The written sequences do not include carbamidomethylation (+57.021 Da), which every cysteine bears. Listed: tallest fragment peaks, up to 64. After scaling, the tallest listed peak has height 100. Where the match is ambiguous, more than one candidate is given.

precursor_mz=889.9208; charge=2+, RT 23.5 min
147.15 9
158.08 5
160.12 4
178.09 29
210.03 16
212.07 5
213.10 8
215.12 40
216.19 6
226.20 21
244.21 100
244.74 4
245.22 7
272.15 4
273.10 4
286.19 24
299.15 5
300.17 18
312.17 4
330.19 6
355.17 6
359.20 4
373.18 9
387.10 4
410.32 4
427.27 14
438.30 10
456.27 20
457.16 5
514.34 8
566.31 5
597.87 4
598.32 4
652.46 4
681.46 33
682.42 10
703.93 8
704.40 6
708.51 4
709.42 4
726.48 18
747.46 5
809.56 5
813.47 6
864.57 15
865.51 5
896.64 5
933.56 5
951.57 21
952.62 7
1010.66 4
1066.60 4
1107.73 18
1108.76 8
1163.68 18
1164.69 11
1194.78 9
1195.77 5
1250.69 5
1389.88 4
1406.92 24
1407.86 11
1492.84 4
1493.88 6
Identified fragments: y2 (244.21), b3 (215.12), y6 (681.46), y13 (1406.92), b4 (286.19), y2-H2O (226.20), y4 (456.27), y10 (1107.73), y13 isotope (1407.86), y6 isotope (682.42), y4-H2O (438.30), b5 (373.18), y11 (1194.78), y1 (147.15), y10 isotope (1108.76), y13++ (703.93), b5-H2O (355.17), y14 (1493.88), y11 isotope (1195.77), b2 (158.08), y14++ (747.46), y5-H2O (566.31), y7 (809.56), y4 isotope (457.16), y8 (896.64), y11++ (597.87), y9 (1010.66), y3 (359.20)
Top hit: (+43.01)-GGGASPDSPNSKPQPDPK 0.90
Chemical formula: C73H115N23O29
Precursor error: +2.2 ppm
Intensity explained: 58%
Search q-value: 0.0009
Precursor neutral mass: 1777.827 Da
Order not shown by the fragments: G1-G2, P6-D7, P13-Q14

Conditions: The digesting enzyme was trypsin. Note that fragmentation was by HCD. The fragment scans are low resolution (about ±0.5 m/z).